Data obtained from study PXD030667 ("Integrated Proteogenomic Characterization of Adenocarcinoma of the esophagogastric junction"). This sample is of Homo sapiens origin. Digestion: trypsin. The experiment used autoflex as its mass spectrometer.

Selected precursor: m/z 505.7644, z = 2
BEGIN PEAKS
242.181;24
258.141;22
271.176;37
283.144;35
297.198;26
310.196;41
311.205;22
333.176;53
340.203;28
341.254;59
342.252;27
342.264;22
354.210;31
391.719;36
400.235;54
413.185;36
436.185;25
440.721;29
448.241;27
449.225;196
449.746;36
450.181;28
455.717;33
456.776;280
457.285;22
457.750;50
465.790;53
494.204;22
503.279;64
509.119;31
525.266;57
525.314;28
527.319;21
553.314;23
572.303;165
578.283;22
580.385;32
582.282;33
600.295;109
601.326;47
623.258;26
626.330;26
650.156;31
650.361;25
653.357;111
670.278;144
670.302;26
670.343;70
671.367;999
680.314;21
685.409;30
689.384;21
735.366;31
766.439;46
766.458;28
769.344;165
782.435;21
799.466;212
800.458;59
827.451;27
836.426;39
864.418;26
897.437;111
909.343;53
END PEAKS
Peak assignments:
* 333.18 = y3
* 503.28 = y5
* 670.28 = y6
* 769.34 = y7
* 897.44 = y8
* 449.23 = y8++
* 341.25 = b3
* 283.14 = b5++
* 735.37 = b7
* 864.42 = b8
* 258.14 = y2-H2O
* 572.30 = y6-H3PO4
* 671.37 = y7-H3PO4
* 799.47 = y8-H3PO4
* 400.24 = y8-H3PO4++
* 580.39 = b6-H3PO4
* 766.44 = b8-H3PO4
* 836.43 = a8
* 456.78 = precursor-H3PO4++
Peptide: IKVS(+79.97)GLGEK (confidence 99%)
Theoretical neutral mass: 1009.5209 Da | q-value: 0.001 | Source protein: Filamin-A (FLNA, P21333) | Protein positions: 974-982